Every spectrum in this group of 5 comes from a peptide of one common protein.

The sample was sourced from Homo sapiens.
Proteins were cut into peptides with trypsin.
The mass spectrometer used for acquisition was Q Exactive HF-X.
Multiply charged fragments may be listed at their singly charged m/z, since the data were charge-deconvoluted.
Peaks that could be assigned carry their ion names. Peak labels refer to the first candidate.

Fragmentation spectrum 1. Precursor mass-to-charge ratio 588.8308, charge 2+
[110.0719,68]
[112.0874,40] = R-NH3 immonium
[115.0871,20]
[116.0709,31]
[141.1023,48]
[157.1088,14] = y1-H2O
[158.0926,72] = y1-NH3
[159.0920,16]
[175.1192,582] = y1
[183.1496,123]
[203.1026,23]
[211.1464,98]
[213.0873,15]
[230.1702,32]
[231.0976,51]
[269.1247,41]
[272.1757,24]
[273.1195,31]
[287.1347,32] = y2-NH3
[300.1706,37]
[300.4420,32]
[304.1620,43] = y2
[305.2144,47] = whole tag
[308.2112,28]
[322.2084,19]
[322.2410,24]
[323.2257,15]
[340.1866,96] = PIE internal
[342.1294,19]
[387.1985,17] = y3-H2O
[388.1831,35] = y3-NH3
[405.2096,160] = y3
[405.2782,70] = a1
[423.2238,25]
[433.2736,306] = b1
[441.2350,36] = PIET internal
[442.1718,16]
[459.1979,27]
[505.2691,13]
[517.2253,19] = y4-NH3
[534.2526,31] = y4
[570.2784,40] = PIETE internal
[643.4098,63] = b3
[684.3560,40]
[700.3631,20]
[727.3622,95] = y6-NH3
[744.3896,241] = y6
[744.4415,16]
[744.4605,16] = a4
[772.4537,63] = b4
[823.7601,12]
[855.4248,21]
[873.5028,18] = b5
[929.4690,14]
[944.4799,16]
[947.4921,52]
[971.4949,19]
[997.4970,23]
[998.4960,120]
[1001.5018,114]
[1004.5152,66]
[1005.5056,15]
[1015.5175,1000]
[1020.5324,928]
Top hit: (+304.21)-QPIETER
Posterior probability: 95%

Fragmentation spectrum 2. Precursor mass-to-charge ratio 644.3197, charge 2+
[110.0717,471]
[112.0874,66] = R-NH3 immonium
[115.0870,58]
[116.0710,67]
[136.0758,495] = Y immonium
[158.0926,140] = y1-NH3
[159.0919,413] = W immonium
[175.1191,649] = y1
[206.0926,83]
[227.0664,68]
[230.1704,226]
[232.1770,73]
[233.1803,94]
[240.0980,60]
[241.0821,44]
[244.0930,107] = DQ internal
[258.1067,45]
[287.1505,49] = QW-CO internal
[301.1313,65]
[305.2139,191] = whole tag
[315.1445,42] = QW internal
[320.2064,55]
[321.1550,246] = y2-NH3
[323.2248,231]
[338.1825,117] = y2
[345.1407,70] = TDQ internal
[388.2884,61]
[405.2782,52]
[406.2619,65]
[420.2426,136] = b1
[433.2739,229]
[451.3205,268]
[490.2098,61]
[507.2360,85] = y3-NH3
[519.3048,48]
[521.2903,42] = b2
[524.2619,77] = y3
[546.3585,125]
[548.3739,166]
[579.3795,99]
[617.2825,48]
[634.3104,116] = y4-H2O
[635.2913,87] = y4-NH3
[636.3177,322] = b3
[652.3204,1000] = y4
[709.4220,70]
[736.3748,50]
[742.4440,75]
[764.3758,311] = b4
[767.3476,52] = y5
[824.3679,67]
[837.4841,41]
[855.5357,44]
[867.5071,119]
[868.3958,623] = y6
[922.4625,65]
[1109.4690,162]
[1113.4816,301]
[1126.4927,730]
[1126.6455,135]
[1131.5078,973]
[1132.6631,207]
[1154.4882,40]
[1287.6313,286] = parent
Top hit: (+304.21)-DTDQWYR
Posterior probability: 99%

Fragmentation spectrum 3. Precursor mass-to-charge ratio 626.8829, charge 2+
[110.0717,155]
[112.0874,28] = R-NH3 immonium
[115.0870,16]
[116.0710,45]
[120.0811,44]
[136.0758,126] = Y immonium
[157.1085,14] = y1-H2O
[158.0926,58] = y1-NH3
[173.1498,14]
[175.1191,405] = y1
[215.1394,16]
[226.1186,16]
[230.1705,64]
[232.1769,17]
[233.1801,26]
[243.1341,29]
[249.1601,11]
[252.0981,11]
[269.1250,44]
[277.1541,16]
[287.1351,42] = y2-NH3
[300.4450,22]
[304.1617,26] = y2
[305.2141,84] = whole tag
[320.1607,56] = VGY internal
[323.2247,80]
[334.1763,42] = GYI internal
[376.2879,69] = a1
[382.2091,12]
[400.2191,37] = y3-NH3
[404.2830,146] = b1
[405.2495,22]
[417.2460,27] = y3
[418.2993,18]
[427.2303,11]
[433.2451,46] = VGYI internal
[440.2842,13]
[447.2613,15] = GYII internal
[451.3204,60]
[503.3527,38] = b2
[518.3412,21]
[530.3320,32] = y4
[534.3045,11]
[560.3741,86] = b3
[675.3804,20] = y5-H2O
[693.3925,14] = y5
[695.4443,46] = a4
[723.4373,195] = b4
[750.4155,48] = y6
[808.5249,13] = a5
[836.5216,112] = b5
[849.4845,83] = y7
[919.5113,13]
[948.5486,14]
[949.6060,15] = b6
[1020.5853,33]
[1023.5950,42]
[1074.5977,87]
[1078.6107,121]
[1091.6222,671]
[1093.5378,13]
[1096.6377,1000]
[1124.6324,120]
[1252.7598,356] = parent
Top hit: (+304.21)-VVGYIIER
Posterior probability: 99%

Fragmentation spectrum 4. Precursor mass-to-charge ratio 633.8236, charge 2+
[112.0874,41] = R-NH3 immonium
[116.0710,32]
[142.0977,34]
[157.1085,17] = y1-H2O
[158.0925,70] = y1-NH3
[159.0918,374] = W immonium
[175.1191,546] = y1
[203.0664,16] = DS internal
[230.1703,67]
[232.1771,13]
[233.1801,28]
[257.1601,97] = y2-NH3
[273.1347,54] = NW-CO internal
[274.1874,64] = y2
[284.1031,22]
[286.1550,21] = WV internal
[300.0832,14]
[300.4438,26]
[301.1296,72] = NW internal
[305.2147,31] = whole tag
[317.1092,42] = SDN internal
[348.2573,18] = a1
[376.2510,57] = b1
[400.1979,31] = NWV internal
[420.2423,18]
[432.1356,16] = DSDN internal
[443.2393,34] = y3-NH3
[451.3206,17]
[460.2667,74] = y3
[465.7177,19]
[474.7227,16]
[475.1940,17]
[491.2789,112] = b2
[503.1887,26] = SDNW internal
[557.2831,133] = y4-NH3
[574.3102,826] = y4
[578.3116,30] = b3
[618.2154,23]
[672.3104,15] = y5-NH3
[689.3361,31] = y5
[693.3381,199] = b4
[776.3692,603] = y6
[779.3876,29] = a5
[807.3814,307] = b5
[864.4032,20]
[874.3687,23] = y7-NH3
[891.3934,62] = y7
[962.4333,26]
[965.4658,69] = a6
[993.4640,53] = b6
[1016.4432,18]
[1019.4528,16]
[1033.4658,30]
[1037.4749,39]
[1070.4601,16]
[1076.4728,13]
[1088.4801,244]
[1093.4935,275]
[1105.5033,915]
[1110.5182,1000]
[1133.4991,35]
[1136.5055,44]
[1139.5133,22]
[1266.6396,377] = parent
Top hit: (+304.21)-ADSDNWVR
Posterior probability: 99%

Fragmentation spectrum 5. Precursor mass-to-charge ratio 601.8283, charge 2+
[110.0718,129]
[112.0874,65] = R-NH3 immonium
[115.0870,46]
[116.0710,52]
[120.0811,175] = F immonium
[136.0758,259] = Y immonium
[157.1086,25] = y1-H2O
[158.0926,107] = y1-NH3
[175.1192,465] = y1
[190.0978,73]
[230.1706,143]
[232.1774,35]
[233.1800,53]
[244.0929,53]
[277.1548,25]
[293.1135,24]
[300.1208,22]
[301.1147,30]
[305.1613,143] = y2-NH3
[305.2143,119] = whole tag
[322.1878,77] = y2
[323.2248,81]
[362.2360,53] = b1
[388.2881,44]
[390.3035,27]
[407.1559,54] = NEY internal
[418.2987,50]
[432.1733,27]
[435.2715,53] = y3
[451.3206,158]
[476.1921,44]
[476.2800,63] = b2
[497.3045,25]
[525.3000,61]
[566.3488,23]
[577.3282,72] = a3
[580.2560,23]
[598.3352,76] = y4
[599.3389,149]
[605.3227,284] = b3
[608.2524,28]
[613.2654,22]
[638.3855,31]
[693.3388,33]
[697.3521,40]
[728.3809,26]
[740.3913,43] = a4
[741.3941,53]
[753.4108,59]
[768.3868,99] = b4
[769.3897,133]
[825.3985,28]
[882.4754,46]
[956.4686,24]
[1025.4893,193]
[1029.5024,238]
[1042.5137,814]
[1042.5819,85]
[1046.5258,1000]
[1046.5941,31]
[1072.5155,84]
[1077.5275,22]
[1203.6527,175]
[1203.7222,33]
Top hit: (+304.21)-GNEYIFR
Posterior probability: 98%

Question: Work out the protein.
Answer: Titin (TTN, Q8WZ42).